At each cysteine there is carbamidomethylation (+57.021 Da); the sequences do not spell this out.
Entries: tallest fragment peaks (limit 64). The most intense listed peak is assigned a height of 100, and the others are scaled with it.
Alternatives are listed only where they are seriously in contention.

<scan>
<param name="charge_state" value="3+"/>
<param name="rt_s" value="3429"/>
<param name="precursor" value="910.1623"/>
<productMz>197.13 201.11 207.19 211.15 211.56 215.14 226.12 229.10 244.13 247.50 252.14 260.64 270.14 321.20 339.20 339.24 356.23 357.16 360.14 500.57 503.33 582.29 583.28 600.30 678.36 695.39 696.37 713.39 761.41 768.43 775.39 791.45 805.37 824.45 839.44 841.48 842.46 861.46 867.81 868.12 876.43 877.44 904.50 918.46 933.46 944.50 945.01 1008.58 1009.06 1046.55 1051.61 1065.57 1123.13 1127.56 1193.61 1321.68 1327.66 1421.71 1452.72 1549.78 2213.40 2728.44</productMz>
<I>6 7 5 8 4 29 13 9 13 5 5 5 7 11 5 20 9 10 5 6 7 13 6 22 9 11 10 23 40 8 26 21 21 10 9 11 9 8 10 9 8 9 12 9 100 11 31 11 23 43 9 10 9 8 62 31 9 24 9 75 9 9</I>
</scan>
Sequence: ELDKNLKPIKPMQFLGDEETVRK, near certain
Modifications: none | Molecular formula: C121H202N32O37S | Theoretical neutral mass: 2727.4629 Da | Precursor mass error: +0.8 ppm | Share of listed intensity explained: 66% | Protein match: Phosphoglycerate mutase 1 (PGAM1, P18669) | Organism: Homo sapiens | Stretches of unproven order: E1-N5, P8-I9, T20-K23
Ions assigned:
internal PM-CO: 201.11
internal PI: 211.15
a2: 215.14
internal PM: 229.10
internal DK: 244.13
internal LKP: 339.24
internal PMQ: 357.16
internal EET: 360.14
y4: 503.33
b5-H2O: 582.29
b5-NH3: 583.28
b5: 600.30
b12-H2O++: 695.39
b6: 713.39
y6: 761.41
b13++: 768.43
y13++: 775.39
b7-NH3: 824.45
y14++: 839.44
b7: 841.48
y7: 876.43
parent-NH3+++: 904.50
y8: 933.46
y16++: 944.50
y9: 1046.55
b9: 1051.61
y10: 1193.61
y11: 1321.68
y12: 1452.72
y13: 1549.78

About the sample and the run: The sample derives from Homo sapiens. The sample: material: cultured colon cancer cells; method: Q Exactive LC-MS/MS. The fragmentation method was HCD.